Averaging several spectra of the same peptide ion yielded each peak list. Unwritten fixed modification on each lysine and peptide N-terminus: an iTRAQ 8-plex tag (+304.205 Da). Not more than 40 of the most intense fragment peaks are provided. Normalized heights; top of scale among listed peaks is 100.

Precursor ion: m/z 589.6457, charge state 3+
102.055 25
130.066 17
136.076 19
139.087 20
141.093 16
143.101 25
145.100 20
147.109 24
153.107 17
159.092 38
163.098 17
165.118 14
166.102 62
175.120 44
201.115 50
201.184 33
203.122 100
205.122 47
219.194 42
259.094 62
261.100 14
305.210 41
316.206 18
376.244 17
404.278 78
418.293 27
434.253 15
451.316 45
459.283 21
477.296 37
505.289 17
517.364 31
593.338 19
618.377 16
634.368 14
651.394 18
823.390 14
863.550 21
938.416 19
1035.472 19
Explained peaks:
ion	m/z
y1	175.120
whole tag	305.210
b1	404.278
b2	517.364
y5	593.338
y7	823.390
y8	938.416
y9	1035.472
Likeliest peptide: VLTNPDDDSAFLR
Reliability: 99%
Mods: only the fixed ones; Elemental formula: C70[13C]7H123N20[15N]O26; Explained intensity: 22%; Backbone bonds with an ion: 7 of 12; Protein: ATP-dependent DNA helicase Rep (rep, P09980); Residues the ladder does not order: T3-N4, S9-L12

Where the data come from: Source species: Escherichia coli. Precursor fragmentation: HCD.